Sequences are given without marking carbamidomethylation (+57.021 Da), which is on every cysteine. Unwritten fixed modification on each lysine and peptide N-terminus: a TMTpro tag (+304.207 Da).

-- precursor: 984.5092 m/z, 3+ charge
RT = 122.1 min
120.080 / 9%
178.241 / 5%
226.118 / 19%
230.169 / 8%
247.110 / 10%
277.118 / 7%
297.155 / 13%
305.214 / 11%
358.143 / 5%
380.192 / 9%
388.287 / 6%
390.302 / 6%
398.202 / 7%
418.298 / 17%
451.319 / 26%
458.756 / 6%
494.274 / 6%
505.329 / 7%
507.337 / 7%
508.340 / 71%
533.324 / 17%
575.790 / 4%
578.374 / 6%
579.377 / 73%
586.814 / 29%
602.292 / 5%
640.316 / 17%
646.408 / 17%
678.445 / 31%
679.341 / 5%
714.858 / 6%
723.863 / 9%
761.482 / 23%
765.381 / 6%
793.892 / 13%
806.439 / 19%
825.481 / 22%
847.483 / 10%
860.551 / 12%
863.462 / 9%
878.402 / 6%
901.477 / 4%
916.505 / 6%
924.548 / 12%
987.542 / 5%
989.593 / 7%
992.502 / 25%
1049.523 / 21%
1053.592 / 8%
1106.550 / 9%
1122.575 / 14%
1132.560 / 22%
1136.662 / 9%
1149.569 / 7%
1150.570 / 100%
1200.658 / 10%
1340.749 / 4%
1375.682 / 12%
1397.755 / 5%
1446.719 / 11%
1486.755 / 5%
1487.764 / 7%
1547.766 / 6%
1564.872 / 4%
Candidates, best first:
- LDICGEGTPQATGFFEVM(+15.99)VAGK, secure, 99%
Chemical formula: C118[13C]14H209N27[15N]4O40S2; Calculated monoisotopic mass: 2950.5066 Da; Precursor error: -0.3 ppm; Bond coverage: 19 of 21; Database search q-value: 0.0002; From protein: Selenoprotein W (SELENOW, P63302); Residues: 34-55; Protein's organism: Homo sapiens; Precursor neutral mass: 2950.506 Da; Residues whose order the peaks leave open: P9-Q10, G13-F14
Annotation: Imm-F = 120.080, int. PQ = 226.118, int. VM(+15.99) = 247.110, int. FE = 277.118, int. PQA = 297.155, intact tag = 305.214, a1+ = 390.302, int. TPQA = 398.202, b1+ = 418.298, y1+ = 451.319, a2+ = 505.329, y2+ = 508.340, b2+ = 533.324, y3+ = 579.377, int. PQATGF = 602.292, b3+ = 646.408, y4+ = 678.445, y5-CH4SO+ = 761.482, b4+ = 806.439, y5+ = 825.481, y6-CH4SO+ = 860.551, b5+ = 863.462, y14++ = 901.477, y6+ = 924.548, y7-CH4SO+ = 989.593, b6+ = 992.502, b7+ = 1049.523, y7+ = 1053.592, a8+ = 1122.575, b8-H2O+ = 1132.560, y8-CH4SO+ = 1136.662, b8+ = 1150.570, y8+ = 1200.658, y10-CH4SO+ = 1340.749, b10+ = 1375.682, b11+ = 1446.719, b12+ = 1547.766

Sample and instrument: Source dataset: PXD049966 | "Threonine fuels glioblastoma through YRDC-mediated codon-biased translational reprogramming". Taxonomy: Homo sapiens. Sample details: strain: GSC456; material: glioblastoma stem cells; health: glioblastoma; fraction: 04. Digestion protease: trypsin. MS2 spectra: HCD, acquired on Orbitrap Fusion Lumos.